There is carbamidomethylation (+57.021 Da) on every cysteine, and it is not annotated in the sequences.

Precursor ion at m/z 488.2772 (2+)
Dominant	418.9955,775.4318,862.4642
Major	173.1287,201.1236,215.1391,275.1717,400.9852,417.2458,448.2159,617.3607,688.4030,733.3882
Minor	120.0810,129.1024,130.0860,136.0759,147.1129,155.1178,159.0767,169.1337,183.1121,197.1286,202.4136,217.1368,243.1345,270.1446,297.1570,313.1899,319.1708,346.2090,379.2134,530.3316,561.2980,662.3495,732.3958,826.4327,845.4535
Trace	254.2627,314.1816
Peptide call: LSSASIAAGAK
Probability correct: 99%
Mods: none
Calculated mass: 974.5397 Da
Precursor mass error: +0.2 ppm
Share of listed intensity explained: 65%
Bond coverage: 9 of 10
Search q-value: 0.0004
Order taken from the database: G9-A10
Assignments: 129.1024 is y1-H2O+; 130.0860 is y1-NH3+; 147.1129 is y1+; 159.0767 is internal SA; 173.1287 is a2+; 183.1121 is b2-H2O+; 201.1236 is b2+; 270.1446 is b3-H2O+; 275.1717 is y3+; 313.1899 is internal IAAG; 346.2090 is y4+; 379.2134 is y9-H2O++; 417.2458 is y5+; 530.3316 is y6+; 617.3607 is y7+; 688.4030 is y8+; 775.4318 is y9+; 862.4642 is y10+

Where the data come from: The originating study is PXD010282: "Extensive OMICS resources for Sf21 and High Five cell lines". Organisms in this study: Spodoptera frugiperda and Trichoplusia ni. The sample: strain: High Five; material: cells; extract: tryptic peptides, high pH reversed-phase prefractionated; method: MaxQuant Andromeda peak list, HCD FTMS. Proteolysis was carried out with trypsin. Charge deconvolution was applied to those fragments whose charge was readable.